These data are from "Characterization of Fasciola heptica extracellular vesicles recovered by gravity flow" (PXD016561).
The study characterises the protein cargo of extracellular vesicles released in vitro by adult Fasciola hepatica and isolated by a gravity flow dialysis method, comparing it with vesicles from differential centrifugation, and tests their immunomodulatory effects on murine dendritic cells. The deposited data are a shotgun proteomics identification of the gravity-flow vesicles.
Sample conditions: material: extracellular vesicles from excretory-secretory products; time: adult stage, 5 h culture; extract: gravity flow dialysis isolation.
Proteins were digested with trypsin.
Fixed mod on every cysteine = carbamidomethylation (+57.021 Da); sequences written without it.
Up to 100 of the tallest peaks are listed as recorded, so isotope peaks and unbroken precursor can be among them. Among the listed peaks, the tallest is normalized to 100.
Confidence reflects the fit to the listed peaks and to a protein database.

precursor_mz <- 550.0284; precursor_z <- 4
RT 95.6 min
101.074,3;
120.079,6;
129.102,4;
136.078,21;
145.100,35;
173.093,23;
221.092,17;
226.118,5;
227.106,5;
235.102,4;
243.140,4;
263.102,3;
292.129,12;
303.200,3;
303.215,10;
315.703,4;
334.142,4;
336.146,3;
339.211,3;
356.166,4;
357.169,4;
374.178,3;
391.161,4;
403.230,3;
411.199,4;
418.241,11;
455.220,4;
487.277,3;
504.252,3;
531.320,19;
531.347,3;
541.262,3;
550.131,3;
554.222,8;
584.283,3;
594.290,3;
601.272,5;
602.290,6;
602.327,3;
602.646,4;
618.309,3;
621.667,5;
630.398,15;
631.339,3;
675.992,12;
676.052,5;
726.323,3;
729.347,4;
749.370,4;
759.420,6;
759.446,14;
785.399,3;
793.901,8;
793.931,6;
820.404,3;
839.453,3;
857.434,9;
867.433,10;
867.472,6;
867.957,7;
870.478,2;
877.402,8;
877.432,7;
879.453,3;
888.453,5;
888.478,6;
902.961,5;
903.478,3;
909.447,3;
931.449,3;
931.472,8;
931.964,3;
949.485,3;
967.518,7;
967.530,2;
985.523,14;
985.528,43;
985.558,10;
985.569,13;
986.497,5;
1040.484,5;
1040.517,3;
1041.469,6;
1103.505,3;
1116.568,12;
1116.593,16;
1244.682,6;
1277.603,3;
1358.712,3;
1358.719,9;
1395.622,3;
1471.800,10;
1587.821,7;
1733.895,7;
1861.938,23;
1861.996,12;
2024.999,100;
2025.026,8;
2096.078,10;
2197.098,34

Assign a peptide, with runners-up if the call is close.
1) TAYGAFDLNKMPEEVIDRK - 99%

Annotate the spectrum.
120.079 (imm(F)), 129.102 (y1-H2O), 136.078 (imm(Y)), 145.100 (a2), 173.093 (b2), 221.092 (internal YG), 263.102 (internal FD), 292.129 (internal AYG), 303.215 (y2), 315.703 (y5^2), 334.142 (internal AFD), 391.161 (internal GAFD), 418.241 (y3), 531.320 (y4), 541.262 (b10^2), 630.398 (y5), 726.323 (b7), 759.446 (y6), 785.399 (y13-NH3^2), 793.901 (y13^2), 867.433 (y14^2), 870.478 (y7-H2O), 888.478 (y7), 902.961 (y15^2), 931.472 (y16^2), 967.518 (y8-H2O), 985.528 (y8), 1116.568 (y9), 1244.682 (y10), 1358.712 (y11), 1471.800 (y12), 1733.895 (y14), 1861.938 (y16), 2024.999 (y17), 2096.078 (y18), 2197.098 (precursor)